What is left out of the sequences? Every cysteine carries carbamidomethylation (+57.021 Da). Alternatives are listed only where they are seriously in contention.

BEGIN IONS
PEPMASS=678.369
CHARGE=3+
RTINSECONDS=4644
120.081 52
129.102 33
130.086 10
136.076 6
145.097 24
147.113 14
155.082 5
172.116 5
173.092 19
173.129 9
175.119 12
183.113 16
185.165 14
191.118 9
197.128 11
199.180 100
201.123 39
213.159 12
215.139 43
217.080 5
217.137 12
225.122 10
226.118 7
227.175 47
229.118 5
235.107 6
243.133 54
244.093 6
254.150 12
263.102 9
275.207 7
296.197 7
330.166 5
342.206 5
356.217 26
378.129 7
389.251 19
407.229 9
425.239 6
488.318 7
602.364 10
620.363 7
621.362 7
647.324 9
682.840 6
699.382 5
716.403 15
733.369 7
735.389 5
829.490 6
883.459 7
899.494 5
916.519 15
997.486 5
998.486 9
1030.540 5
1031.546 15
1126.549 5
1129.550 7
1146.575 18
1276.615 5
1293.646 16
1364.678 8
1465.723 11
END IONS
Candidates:
- LLELVTAFDDSLNNVNKK (confident, 99%)
Molecular formula: C90H149N23O30 | Intensity explained: 81% | Source protein: Lipoprotein, putative (TDE_2540, Q73JX3) | Position in protein: 322-339 | Order taken from the database: L4-V5
Assigned peaks: 147.113: y1; 275.207: y2; 389.251: y3; 488.318: y4; 602.364: y5; 716.403: y6; 829.490: y7; 916.519: y8; 1031.546: y9; 1146.575: y10; 1293.646: y11; 647.324: y11^2; 1364.678: y12; 682.840: y12^2; 1465.723: y13; 733.369: y13^2; 227.175: b2; 356.217: b3; 129.102: y1-H2O; 130.086: y1-NH3; 699.382: y6-NH3; 899.494: y8-NH3; 1129.550: y10-NH3; 1276.615: y11-NH3; 199.180: a2; 145.097: int(TA-CO); 155.082: int(TA-H2O); 173.092: int(TA); 173.129: int(VT-CO); 183.113: int(VT-H2O); 185.165: int(LV-CO); 201.123: int(VT); 213.159: int(LV); 215.139: int(LE-CO); 225.122: int(LE-H2O); 235.107: int(FD-CO); 243.133: int(LE); 263.102: int(FD); 378.129: int(FDD); 120.081: imm F

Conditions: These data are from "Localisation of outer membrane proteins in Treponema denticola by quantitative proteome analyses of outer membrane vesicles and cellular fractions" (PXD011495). The sample comes from Treponema denticola ATCC 35405. Proteins were subjected to digestion with trypsin. Acquisition was done on Q Exactive.